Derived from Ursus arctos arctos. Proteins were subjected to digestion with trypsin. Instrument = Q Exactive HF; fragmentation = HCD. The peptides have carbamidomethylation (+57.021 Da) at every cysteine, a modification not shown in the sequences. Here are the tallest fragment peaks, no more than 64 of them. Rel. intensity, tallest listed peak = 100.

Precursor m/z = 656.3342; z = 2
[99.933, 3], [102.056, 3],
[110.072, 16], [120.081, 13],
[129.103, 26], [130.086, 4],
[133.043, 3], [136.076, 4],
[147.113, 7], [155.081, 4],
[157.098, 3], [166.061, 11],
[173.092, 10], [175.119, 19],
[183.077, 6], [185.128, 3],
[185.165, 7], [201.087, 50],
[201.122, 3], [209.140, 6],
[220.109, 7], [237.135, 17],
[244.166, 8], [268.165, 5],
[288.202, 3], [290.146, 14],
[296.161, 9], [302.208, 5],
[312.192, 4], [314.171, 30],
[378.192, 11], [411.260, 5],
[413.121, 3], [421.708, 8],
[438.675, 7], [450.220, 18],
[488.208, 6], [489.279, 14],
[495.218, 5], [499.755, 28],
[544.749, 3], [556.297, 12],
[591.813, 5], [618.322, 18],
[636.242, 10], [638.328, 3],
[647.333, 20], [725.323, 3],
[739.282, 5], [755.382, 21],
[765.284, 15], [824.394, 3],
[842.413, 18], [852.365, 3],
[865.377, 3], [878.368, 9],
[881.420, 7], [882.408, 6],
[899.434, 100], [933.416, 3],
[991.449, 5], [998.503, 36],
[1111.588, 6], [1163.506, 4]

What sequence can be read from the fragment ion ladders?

Neutral precursor mass: 1310.654 Da, from m/z 656.3342 at charge 2+.

y ladder from the C-terminus, baseline water + proton = 19.018:
y1 175.119: +156.101 = R
y2 288.202: +113.083 = L/I
y4 489.279: +201.077 = a gap (could be N + S, in either order)
y5 618.322: +129.043 = E
y6 755.382: +137.060 = H
y7 842.413: +87.031 = S
y8 899.434: +57.021 = G
y9 998.503: +99.069 = V
y10 1111.588: +113.085 = L/I
Last y ion to whole peptide (MH+): 200.07 = a gap (could be A + E, in either order)

b series from the N-terminal end, starting value H+ (1.007):
b2 201.087: +200.080 = a gap (could be A + E, in either order)
b3 314.171: +113.084 = L/I

Sequence with mass gaps: {200.080}LVGSHE{201.077}LR. L = Leu or Ile.

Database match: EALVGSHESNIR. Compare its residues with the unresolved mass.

200.080 Da is EA, whose residues add up to 200.080.
201.077 Da is SN, whose residues add up to 201.075.
Peptide mass: 1310.658 Da (calculated).

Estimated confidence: near certain
Peak annotations:
| m/z | ion |
|---|---|
| 102.056 | a1 |
| 110.072 | imm H |
| 129.103 | int(VG-CO) |
| 157.098 | int(VG) |
| 173.092 | a2 |
| 175.119 | y1 |
| 183.077 | b2-H2O |
| 185.128 | int(AL) |
| 201.087 | b2 |
| 288.202 | y2 |
| 296.161 | b3-H2O |
| 314.171 | b3 |
| 378.192 | y6++ |
| 421.708 | y7++ |
| 450.220 | y8++ |
| 489.279 | y4 |
| 499.755 | y9++ |
| 556.297 | y10++ |
| 591.813 | y11++ |
| 618.322 | y5 |
| 647.333 | precursor-H2O++ |
| 755.382 | y6 |
| 842.413 | y7 |
| 881.420 | y8-H2O |
| 882.408 | y8-NH3 |
| 899.434 | y8 |
| 998.503 | y9 |
| 1111.588 | y10 |